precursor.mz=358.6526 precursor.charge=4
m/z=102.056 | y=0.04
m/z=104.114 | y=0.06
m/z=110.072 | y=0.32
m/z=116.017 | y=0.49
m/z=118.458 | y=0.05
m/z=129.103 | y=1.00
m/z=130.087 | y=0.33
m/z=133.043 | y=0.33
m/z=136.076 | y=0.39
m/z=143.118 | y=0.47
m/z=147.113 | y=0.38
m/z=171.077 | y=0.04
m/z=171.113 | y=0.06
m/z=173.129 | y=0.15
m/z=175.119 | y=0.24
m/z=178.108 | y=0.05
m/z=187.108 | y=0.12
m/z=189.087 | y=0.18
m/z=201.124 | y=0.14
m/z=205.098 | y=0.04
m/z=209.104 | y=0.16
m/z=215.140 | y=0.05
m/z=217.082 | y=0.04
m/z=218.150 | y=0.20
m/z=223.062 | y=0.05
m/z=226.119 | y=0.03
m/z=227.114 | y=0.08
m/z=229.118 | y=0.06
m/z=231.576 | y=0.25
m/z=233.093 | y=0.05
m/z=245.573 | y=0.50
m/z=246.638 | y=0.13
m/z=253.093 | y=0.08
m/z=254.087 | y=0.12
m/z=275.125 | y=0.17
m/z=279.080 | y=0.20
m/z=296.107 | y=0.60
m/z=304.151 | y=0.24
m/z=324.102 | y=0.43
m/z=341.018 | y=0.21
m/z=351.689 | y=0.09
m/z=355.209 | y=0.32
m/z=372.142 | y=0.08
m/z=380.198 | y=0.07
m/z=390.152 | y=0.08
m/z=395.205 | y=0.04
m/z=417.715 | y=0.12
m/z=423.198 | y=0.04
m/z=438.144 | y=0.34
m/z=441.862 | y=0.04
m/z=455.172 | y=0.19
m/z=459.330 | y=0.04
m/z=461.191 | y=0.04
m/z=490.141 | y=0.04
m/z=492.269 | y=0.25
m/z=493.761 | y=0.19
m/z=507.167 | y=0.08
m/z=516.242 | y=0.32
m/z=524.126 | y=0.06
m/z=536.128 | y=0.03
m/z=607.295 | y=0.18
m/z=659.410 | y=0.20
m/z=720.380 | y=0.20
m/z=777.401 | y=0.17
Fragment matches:
  110.072 Imm-H
  129.103 y1-H2O
  130.087 y1-NH3
  133.043 a1
  136.076 Imm-Y
  143.118 internal-GL-CO
  147.113 y1
  171.113 internal-GL
  178.108 y3++
  201.124 y2-NH3
  209.104 internal-HA
  218.150 y2
  229.118 internal-LD
  246.638 y4++
  253.093 internal-DH
  275.125 internal-HH
  296.107 a2
  304.151 y5++
  324.102 b2
  351.689 y6-H2O++
  355.209 y3
  380.198 y7-H2O++
  390.152 internal-DHH
  417.715 y8++
  423.198 internal-GLDH
  438.144 b3
  461.191 internal-DHHA
  492.269 y4
  607.295 y5
  720.380 y6
  777.401 y7
Candidate: C(+57.02)YNC(+57.02)GGLDHHAK
Estimated confidence: almost certain
Chemical formula: C58H86N20O19S2 | Calculated monoisotopic mass: 1430.5820 Da | Precursor error: -0.5 ppm | Intensity explained: 63% | Backbone bonds with an ion: 10 of 11 | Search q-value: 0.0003 | Measured neutral mass: 1430.581 Da

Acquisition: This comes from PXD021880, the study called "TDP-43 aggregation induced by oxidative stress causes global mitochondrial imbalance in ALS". Material from Mus musculus was analysed. The digestion used trypsin. For these measurements the instrument was Q Exactive HF. Processing: isotope clusters collapsed and converted to charge 1; other peaks left as measured.